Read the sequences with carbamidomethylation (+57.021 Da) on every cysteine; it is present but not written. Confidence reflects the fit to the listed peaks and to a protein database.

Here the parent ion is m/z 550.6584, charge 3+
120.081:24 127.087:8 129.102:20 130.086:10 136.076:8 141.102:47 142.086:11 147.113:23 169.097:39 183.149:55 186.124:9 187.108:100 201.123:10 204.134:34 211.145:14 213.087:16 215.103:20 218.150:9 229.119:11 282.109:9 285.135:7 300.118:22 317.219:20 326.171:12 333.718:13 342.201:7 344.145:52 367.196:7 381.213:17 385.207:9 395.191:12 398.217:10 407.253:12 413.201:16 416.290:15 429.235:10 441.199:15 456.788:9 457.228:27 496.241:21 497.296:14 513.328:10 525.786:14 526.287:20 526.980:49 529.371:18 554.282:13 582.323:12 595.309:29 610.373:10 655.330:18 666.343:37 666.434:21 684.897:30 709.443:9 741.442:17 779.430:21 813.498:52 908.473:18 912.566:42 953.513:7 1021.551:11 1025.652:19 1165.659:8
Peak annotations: {"147.11": "y1", "204.13": "y2", "317.22": "y3", "416.29": "y4", "529.37": "y5", "666.43": "y6", "333.72": "y6^2", "813.50": "y7", "407.25": "y7^2", "912.57": "y8", "456.79": "y8^2", "1025.65": "y9", "513.33": "y9^2", "684.90": "y12^2", "741.44": "y13^2", "526.98": "y14^3", "169.10": "b2", "129.10": "y1-H2O", "130.09": "y1-NH3", "186.12": "y2-H2O", "187.11": "y2-NH3", "141.10": "a2", "183.15": "int(PI-CO)", "201.12": "int(ID-CO)", "211.15": "int(PI)", "229.12": "int(ID)", "285.14": "int(FH)", "326.17": "int(PID)", "342.20": "int(DLL)", "344.15": "int(IDD)", "398.22": "int(FHL)", "441.20": "int(PIDD)", "457.23": "int(IDDL)", "554.28": "int(PIDDL)", "120.08": "imm. F"}
Matches:
1. APIDDLLVFHLVLGK | almost certain
Modified residues: none | Monoisotopic mass: 1648.9552 Da | Cleavages seen: 12 of 14 | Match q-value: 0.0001 | Order taken from the database: D4-L6
Probable co-eluting peptide: DVPDSLLELAVDYAK/3 at m/z 549.95, with b2 215.10, y2 218.15, y3 381.21, y4 496.24, y5 595.31, y6 666.34, y7 779.43, y8 908.47, y9 1021.55

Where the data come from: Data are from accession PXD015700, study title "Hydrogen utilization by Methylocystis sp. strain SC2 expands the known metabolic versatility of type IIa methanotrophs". The sample was sourced from Methylocystis hydrogenophila. The sample: strain: SC2; material: cells. Digestion enzyme: trypsin. These spectra were measured on Q Exactive.